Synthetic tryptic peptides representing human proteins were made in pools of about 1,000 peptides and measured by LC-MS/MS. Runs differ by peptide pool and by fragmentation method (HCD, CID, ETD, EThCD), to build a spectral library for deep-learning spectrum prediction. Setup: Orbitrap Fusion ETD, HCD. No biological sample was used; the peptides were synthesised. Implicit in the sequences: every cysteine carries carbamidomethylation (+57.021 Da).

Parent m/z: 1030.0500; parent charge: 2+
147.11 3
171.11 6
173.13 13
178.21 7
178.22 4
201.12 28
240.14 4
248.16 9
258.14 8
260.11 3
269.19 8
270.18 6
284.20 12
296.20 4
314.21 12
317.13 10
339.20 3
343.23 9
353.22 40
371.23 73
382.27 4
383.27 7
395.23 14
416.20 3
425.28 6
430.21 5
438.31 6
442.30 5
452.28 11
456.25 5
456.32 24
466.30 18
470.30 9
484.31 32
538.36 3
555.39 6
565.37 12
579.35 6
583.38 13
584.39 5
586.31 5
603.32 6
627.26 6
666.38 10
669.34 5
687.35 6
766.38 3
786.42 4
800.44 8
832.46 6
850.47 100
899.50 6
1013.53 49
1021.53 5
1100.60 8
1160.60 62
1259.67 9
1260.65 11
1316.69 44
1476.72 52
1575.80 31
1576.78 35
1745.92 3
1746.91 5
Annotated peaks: 147.11: y1 +K, 248.16: y2 +T, 395.23: y3 +F, 579.35: y5 +LA, 666.38: y6 +S, 850.47: y8 +PS, 1013.53: y9 +Y, 1160.60: y10 +F, 1259.67: y11 +V, 1316.69: y12 +G, 1476.72: y13 +C, 1575.80: y14 +V, 1745.92: y16 +GI, 201.12: b2 +SL, 314.21: b3 +I, 371.23: b4 +G, 484.31: b5 +I, 583.38: b6 +V, 800.44: b8 +CG, 899.50: b9 +V, 832.46: y8-H2O, 296.20: b3-H2O, 353.22: b4-H2O, 466.30: b5-H2O, 565.37: b6-H2O, 173.13: a2, 343.23: a4, 456.32: a5, 555.39: a6, 1021.53: prec-NH3^2, 171.11: internal-IG, 260.11: internal-VC, 270.18: internal-GIV, 284.20: internal-LIG, 317.13: internal-VCG, 383.27: internal-IGIV, 416.20: internal-VCGV, 430.21: internal-GIVC, 456.25: internal-PSSLA, 603.32: internal-PSSLAF, 584.39: b6 M+1, 1260.65: y11 M+1, 1576.78: y14 M+1
Hits:
1) SLIGIVCGVFYPSSLAFTK 0.99
Modifications: only the fixed ones | Explained intensity: 87% | Termini: one end was not made by the enzyme | Order not shown by the fragments: S1-L2, P12-S13, L15-A16